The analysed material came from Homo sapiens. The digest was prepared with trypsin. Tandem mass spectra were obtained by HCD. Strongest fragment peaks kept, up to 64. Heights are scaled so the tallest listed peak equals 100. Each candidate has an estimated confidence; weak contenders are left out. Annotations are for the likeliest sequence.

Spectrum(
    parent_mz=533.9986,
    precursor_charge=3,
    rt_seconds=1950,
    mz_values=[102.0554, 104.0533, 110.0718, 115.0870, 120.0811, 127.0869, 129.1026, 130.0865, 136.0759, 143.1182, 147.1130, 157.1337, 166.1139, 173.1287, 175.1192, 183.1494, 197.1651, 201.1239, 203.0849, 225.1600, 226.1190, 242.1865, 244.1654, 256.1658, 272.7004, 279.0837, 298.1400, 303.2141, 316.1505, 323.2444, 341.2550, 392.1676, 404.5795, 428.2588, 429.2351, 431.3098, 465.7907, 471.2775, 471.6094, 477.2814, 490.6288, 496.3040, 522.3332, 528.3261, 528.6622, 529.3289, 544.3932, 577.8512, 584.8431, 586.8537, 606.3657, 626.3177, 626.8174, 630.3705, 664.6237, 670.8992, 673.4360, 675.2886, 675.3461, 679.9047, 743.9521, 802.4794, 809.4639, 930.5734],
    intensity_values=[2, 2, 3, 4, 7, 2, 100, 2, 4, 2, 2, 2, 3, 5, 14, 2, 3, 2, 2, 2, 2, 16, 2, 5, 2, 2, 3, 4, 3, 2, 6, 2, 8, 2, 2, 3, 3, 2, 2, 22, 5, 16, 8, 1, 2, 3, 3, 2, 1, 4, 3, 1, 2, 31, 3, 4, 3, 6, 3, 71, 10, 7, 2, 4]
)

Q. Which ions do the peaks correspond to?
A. 175.1192 y1; 303.2141 y2; 431.3098 y3; 544.3932 y4; 272.7004 y4++; 673.4360 y5; 802.4794 y6; 930.5734 y7; 465.7907 y7++; 522.3332 y8++; 586.8537 y9++; 630.3705 y10++; 679.9047 y11++; 743.9521 y12++; 496.3040 y12+++; 242.1865 b2; 341.2550 b3; 577.8512 y9-H2O++; 670.8992 y11-H2O++; 225.1600 b2-NH3; 323.2444 b3-H2O; 528.3261 p-NH3+++; 298.1400 int VSE-H2O; 316.1505 int VSE; 429.2351 int VSEL; 102.0554 Imm-E; 528.6622 p-NH3+++ iso1

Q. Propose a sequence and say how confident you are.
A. LKVSELKEELKKR (very high)